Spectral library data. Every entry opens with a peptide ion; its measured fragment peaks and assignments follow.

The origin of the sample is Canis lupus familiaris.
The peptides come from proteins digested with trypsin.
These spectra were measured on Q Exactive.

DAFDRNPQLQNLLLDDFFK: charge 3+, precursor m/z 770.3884
159.076 ... 65% = a2
175.118 ... 20%
185.128 ... 17%
187.072 ... 19% = b2
199.180 ... 23% = int(LL-CO)
200.104 ... 20%
200.139 ... 15% = int(NL-CO)
201.125 ... 16%
226.119 ... 16% = int(PQ)
227.103 ... 16%
227.175 ... 16% = int(LL)
228.135 ... 20% = int(NL)
242.150 ... 37% = int(QL)
243.109 ... 17% = int(QN)
294.181 ... 36% = y2
324.166 ... 29%
339.167 ... 17%
343.159 ... 16%
344.145 ... 29% = int(LDD)
351.885 ... 15%
356.194 ... 28% = int(LQN)
387.702 ... 15%
441.248 ... 27% = y3
457.230 ... 19% = int(LLDD)
457.287 ... 31%
469.279 ... 29% = int(LQNL)
471.257 ... 18%
491.206 ... 17%
500.258 ... 23%
512.793 ... 31%
533.254 ... 19%
551.249 ... 17%
556.279 ... 38% = y4
605.271 ... 30% = b5
606.812 ... 16%
611.293 ... 25%
648.530 ... 17%
663.773 ... 19%
671.305 ... 45% = y5
692.338 ... 17%
706.859 ... 18% = b12++
719.306 ... 100% = b6
735.412 ... 17%
779.369 ... 28%
784.388 ... 68% = y6
833.389 ... 24%
878.438 ... 53%
897.479 ... 90% = y7
916.441 ... 18%
917.421 ... 20%
944.422 ... 81% = b8
1008.491 ... 21% = b17++
1010.564 ... 34% = y8
1024.587 ... 56%
1029.517 ... 20% = a9
1057.502 ... 43% = b9
1075.581 ... 19%
1076.582 ... 24%
1095.605 ... 23%
1108.524 ... 24%
1112.790 ... 35%
1124.596 ... 52% = y9
1279.411 ... 19%
1412.668 ... 21% = b12
Reliability: 99%

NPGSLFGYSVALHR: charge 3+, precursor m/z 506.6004
110.071 ... 15% = imm(H)
119.049 ... 4%
120.080 ... 26% = imm(F)
129.102 ... 8%
130.086 ... 3%
136.075 ... 61% = imm(Y)
147.112 ... 4%
157.133 ... 8% = int(AL-CO)
159.112 ... 7%
167.055 ... 3%
173.128 ... 4% = int(SL-CO)
174.091 ... 3%
175.118 ... 29% = y1
185.128 ... 3% = int(AL)
192.101 ... 7%
193.096 ... 10%
195.076 ... 8% = b2-NH3
197.128 ... 10%
201.123 ... 9% = int(SL)
207.112 ... 3%
212.102 ... 6% = b2
215.138 ... 5%
235.108 ... 3%
237.122 ... 100%
240.133 ... 5% = int(GSL-H2O)
242.113 ... 4% = int(PGS)
248.652 ... 5% = y4++
251.149 ... 3% = int(LH)
252.097 ... 6% = b3-NH3
252.144 ... 3%
258.144 ... 5% = int(GSL)
262.081 ... 8%
265.117 ... 33%
271.175 ... 5%
278.062 ... 4%
294.107 ... 5%
295.148 ... 4% = y2-NH3
312.176 ... 11% = y2
313.183 ... 3%
336.154 ... 13%
339.129 ... 3% = b4-NH3
341.701 ... 4% = y6++
353.181 ... 5%
391.145 ... 3%
400.984 ... 3%
416.258 ... 9%
418.993 ... 14%
425.260 ... 16% = y3
427.718 ... 5%
434.192 ... 3%
435.186 ... 4%
451.743 ... 3% = y8++
496.297 ... 46% = y4
525.279 ... 5% = y9++
565.256 ... 34%
595.364 ... 16% = y5
656.297 ... 4% = b7-NH3
678.339 ... 25%
682.396 ... 26% = y6
749.376 ... 71%
845.465 ... 4% = y7
854.427 ... 4%
902.479 ... 12% = y8
1049.537 ... 4%
Reliability: 99%